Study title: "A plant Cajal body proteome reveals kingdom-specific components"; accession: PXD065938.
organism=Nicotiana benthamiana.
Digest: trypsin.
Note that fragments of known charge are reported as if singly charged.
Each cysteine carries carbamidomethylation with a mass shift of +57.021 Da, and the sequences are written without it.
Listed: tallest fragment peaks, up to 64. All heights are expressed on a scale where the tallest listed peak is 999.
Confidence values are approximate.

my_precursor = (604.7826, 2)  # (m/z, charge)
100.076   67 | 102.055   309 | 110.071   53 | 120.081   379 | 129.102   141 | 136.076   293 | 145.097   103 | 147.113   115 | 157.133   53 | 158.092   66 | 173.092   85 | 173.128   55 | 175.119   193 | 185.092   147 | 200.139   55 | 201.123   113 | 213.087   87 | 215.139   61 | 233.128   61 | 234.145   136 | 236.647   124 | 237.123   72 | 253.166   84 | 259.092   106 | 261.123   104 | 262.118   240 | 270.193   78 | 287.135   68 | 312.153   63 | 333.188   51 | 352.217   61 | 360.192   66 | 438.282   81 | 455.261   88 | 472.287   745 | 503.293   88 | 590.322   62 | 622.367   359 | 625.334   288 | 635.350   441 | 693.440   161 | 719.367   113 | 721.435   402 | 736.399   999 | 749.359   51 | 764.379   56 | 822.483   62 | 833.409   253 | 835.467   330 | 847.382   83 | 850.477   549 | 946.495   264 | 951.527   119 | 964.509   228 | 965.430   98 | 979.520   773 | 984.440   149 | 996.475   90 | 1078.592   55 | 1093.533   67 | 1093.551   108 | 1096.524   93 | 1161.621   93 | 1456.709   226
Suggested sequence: DPDQQPFSFK
How sure: high, 90%
Elemental formula: C55H77N13O18
Monoisotopic mass: 1207.5510 Da
Error: -0.3 ppm
Protein match: peptidylprolyl isomerase (LOC104221724, A0A1U7W1R6)
Position in protein: 44-53
Residues whose order the peaks leave open: D3-Q5, P6-F9
What each peak is: 120.081 [immonium F]; 625.334 [y5]; 185.092 [a2]; 129.102 [y1-H2O]; 147.113 [y1]; 996.475 [y8]; 213.087 [b2]; 1093.533 [y9]